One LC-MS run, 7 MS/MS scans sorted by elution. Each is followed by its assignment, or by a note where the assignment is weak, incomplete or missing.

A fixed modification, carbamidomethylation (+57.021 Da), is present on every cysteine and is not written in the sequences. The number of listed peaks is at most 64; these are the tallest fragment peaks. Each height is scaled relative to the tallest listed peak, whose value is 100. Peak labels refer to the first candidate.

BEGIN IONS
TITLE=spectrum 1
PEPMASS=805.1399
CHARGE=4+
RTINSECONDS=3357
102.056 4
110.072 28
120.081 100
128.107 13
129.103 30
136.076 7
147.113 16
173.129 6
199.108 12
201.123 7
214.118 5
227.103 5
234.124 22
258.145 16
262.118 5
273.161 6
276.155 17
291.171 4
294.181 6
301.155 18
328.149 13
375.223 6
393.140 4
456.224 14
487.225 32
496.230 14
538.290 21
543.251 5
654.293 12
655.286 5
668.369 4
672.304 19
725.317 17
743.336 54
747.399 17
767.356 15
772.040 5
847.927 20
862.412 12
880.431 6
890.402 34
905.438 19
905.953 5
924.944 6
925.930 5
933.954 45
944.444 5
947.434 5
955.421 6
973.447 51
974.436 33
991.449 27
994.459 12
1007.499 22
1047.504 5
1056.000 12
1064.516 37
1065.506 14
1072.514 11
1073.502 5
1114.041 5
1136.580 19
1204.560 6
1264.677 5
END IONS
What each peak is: 102.056 (imm. E), 110.072 (imm. H), 120.081 (imm. F), 128.107 (a1), 129.103 (y1-H2O), 136.076 (imm. Y), 147.113 (y1), 173.129 (internal TV-CO), 201.123 (internal TV), 214.118 (internal VN), 234.124 (internal NF-CO), 258.145 (y2-H2O), 262.118 (internal NF), 276.155 (y2), 291.171 (a2), 301.155 (b2-H2O), 375.223 (y3), 393.140 (internal NDY), 456.224 (b3), 487.225 (b8-H2O²⁺), 496.230 (b8²⁺), 538.290 (y4), 543.251 (b4), 654.293 (b5-H2O), 668.369 (y11²⁺), 672.304 (b5), 725.317 (b6-H2O), 743.336 (b6), 767.356 (y6), 847.927 (y14²⁺), 862.412 (a7), 880.431 (y7), 890.402 (b7), 905.438 (y15²⁺), 924.944 (y16-H2O²⁺), 933.954 (y16²⁺), 973.447 (b8-H2O), 991.449 (b8), 1007.499 (y17²⁺), 1056.000 (y18-NH3²⁺), 1064.516 (y18²⁺), 1072.514 (b9-H2O), 1114.041 (y19²⁺), 1136.580 (y9), 1204.560 (b10), 1264.677 (y10)
Peptide call: [+42.0106]-LYHSEAFTVNFGDTEEAKKQINDYVEK
Confidence: 90%
Runners-up: none found
Monoisotopic mass: 3216.5251 Da | Precursor error: +1.7 ppm | Matched intensity: 84% | Backbone bonds with an ion: 20 of 26 | Source protein: Alpha-1-antitrypsin (SERPINA1, P01009) | Order not fixed by the main ion series: L1-H3, T14-E16, K19-Q20, N22-D23

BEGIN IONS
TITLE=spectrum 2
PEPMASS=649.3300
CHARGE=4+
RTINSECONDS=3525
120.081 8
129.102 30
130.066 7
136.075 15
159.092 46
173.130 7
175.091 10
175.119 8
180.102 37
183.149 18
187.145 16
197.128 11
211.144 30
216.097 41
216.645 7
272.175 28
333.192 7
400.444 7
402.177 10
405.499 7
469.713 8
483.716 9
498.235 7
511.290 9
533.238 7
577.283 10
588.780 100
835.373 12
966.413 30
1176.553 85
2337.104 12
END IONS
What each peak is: 129.102 (y1-H2O), 159.092 (imm. W), 183.149 (internal IP-CO), 197.128 (b2-CH4SO), 211.144 (internal IP), 216.097 (internal SQ), 402.177 (internal SQW), 483.716 (y7²⁺), 511.290 (b5-CH4SO), 577.283 (y4), 588.780 (y9²⁺), 835.373 (y6), 966.413 (y7), 1176.553 (y9)
Peptide call: LM[+15.9949]KGEITLSQWIPLMEENCRK picked at isotope +2
Confidence: 55%
Runners-up: none found

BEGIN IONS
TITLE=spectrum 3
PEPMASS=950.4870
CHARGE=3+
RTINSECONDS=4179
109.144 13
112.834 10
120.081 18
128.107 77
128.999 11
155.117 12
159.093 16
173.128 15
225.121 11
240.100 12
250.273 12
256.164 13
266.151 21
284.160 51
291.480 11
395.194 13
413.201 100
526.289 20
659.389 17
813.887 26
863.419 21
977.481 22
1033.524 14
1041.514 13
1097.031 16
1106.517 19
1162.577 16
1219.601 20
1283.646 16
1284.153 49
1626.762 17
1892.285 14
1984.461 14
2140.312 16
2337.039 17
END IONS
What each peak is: 128.107 (a1), 256.164 (a2), 266.151 (y4²⁺), 284.160 (b2), 395.194 (b3-H2O), 413.201 (b3), 526.289 (b4), 659.389 (y5), 813.887 (y13²⁺), 863.419 (y14²⁺), 977.481 (y16²⁺), 1041.514 (y17²⁺), 1097.031 (y18-H2O²⁺), 1162.577 (y19²⁺), 1283.646 (y21²⁺), 1626.762 (y13)
Peptide call: [+42.0106]-IQEIIEQLDVTTSEYEKEKLNER
Confidence: 35%
Runners-up: none found

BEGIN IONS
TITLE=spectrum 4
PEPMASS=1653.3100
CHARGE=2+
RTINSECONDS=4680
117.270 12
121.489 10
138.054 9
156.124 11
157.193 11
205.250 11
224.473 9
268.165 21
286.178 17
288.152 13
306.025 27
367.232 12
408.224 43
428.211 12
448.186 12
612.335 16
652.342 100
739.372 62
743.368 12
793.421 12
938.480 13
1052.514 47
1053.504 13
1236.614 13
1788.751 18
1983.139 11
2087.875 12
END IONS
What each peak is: 268.165 (b3-H2O), 286.178 (b3), 367.232 (b4-H2O), 408.224 (y4), 612.335 (b7-H2O), 652.342 (y6), 739.372 (y7), 743.368 (b8-H2O), 938.480 (y9), 1052.514 (y10), 1236.614 (y12)
Peptide call: ALTVSSAMQAGTVWINCYNALNAQSPFGGFK picked at isotope +2
Confidence: 45%
Runners-up: ALTVSSAMQAGTVWINCYN[+0.9840]ALNAQSPFGGFK picked at isotope +1 [5%]
A deamidated peptide is hard to tell from a heavier isotope of the unmodified one.

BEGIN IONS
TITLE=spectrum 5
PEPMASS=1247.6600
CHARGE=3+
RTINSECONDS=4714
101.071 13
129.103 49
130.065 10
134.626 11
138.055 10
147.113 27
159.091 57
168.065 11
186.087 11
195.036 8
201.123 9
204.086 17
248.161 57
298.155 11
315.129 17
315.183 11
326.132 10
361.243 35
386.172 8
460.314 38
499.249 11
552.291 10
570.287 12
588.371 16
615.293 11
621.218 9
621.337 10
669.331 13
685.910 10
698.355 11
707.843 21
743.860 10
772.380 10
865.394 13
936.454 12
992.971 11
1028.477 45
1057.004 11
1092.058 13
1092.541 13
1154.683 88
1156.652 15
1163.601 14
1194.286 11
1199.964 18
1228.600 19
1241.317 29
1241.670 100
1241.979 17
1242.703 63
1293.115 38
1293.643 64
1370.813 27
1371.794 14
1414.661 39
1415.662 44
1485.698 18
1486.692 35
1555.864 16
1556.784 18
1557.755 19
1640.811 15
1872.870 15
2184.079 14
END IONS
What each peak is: 101.071 (imm. Q), 129.103 (y1-H2O), 147.113 (y1), 159.091 (imm. W), 201.123 (internal SL), 248.161 (y2), 315.183 (internal WK), 361.243 (y3), 460.314 (y4), 588.371 (y5), 669.331 (b7), 707.843 (b13²⁺), 992.971 (b19²⁺), 1028.477 (b10), 1057.004 (b20²⁺), 1092.541 (b21²⁺), 1154.683 (y11), 1228.600 (b12), 1241.317 (precursor-NH3³⁺), 1293.115 (b24²⁺), 1414.661 (b13), 1415.662 (b13 13C), 1485.698 (b14), 1486.692 (b14 13C), 1555.864 (y14), 2184.079 (b21)
Peptide call: AAPGDRTMLDSLWAAGQ[+0.9840]ELQAWKSPGADLLQVLTK picked at isotope +2
Confidence: 65%
Runners-up: AAPGDRTMLDSLWAAGQELQ[+0.9840]AWKSPGADLLQVLTK picked at isotope +2 [10%]; AAPGDRTMLDSLWAAGQELQAWKSPGADLLQVLTK picked at isotope +3 [10%]
A deamidated peptide is hard to tell from a heavier isotope of the unmodified one.
Source protein: Triokinase/FMN cyclase (TKFC, Q3LXA3)

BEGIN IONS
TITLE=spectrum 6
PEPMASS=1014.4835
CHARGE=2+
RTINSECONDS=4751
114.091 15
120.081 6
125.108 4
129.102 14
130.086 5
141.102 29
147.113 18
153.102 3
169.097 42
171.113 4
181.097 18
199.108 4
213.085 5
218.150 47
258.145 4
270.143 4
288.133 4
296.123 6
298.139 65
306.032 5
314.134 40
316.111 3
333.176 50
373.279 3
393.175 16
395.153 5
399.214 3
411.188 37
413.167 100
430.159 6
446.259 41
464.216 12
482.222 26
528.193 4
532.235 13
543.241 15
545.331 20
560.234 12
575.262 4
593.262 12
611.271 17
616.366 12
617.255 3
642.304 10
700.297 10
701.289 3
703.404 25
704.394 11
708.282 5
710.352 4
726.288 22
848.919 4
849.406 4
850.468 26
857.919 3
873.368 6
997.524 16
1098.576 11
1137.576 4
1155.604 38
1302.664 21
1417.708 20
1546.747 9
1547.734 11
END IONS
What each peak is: 114.091 (a1), 120.081 (imm. F), 129.102 (y1-H2O), 130.086 (y1-NH3), 141.102 (internal PA-CO), 147.113 (y1), 169.097 (internal PA), 171.113 (a2), 181.097 (b2-H2O), 199.108 (b2), 213.085 (internal DP), 218.150 (y2), 258.145 (internal SAV), 296.123 (b3-H2O), 298.139 (internal PAE), 314.134 (b3), 316.111 (internal AED), 333.176 (y3), 393.175 (b4-H2O), 411.188 (b4), 413.167 (internal DPAE), 446.259 (y4), 464.216 (b5-H2O), 482.222 (b5), 545.331 (y5), 560.234 (internal PAEDF), 593.262 (b6-H2O), 611.271 (b6), 616.366 (y6), 617.255 (internal PAEDFG), 703.404 (y7), 708.282 (b7-H2O), 726.288 (b7), 848.919 (y16-H2O²⁺), 849.406 (y16-NH3²⁺), 850.468 (y8), 857.919 (y16²⁺), 873.368 (b8), 997.524 (y9), 1098.576 (y10), 1137.576 (y11-H2O), 1155.604 (y11), 1302.664 (y12), 1417.708 (y13), 1546.747 (y14)
Peptide call: [+42.0106]-VGDPAEDFGTFFSAVIDAK
Confidence: 85%
Runners-up: none found
Monoisotopic mass: 2026.9524 Da | Precursor error: +0.0 ppm | Matched intensity: 88% | Backbone bonds with an ion: 17 of 18 | Source protein: Delta-1-pyrroline-5-carboxylate dehydrogenase, mitochondrial (ALDH4A1, P30038) | Order not fixed by the main ion series: V1-G2

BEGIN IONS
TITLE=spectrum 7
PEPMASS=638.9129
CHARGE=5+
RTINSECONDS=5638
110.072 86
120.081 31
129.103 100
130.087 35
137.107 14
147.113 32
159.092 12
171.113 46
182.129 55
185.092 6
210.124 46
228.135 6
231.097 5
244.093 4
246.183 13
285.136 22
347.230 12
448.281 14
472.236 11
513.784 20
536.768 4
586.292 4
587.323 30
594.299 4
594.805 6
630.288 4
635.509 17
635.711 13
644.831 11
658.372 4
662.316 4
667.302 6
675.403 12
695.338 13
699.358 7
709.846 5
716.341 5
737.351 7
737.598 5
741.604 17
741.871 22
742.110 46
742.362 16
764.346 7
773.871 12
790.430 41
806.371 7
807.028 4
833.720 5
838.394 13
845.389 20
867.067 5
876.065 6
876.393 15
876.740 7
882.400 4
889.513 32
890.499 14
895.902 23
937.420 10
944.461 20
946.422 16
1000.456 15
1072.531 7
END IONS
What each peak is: 110.072 (imm. H), 120.081 (imm. F), 129.103 (y1-H2O), 130.087 (y1-NH3), 147.113 (y1), 159.092 (imm. W), 210.124 (b2-H2O), 228.135 (b2), 231.097 (internal TE), 244.093 (internal DQ), 246.183 (y2), 285.136 (internal FH), 347.230 (y3), 448.281 (y4), 472.236 (b7²⁺), 513.784 (y9²⁺), 536.768 (b8²⁺), 586.292 (b9²⁺), 587.323 (y10²⁺), 635.509 (precursor-NH3⁵⁺), 635.711 (precursor-NH3⁵⁺ 13C), 644.831 (y11²⁺), 658.372 (y6-NH3), 675.403 (y6), 699.358 (b5), 773.871 (y13²⁺), 790.430 (y7), 838.394 (y14²⁺), 889.513 (y8), 937.420 (y16-H2O²⁺), 946.422 (y16²⁺), 1000.456 (b16-H2O²⁺), 1072.531 (b8)
Peptide call: [+42.0106]-GKWERPFEVKDTEEEDFHVDQVTTVK
Confidence: 90%
Runners-up: none found
Monoisotopic mass: 3189.5255 Da | Precursor error: +0.8 ppm | Matched intensity: 62% | Backbone bonds with an ion: 18 of 25 | Source protein: Alpha-1-antitrypsin (SERPINA1, P01009) | Order not fixed by the main ion series: G1-K2, W3-R5, P6-F7, D11-T12, Q21-V22

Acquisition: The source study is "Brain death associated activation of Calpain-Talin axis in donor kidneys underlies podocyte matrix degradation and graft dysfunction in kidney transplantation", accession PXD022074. Species: Homo sapiens. The sample: run type: fraction series; material: kidney cortex biopsy, pooled; fraction: gel slice 12. The proteins were cleaved with trypsin. Tandem mass spectra were obtained on Q Exactive HF.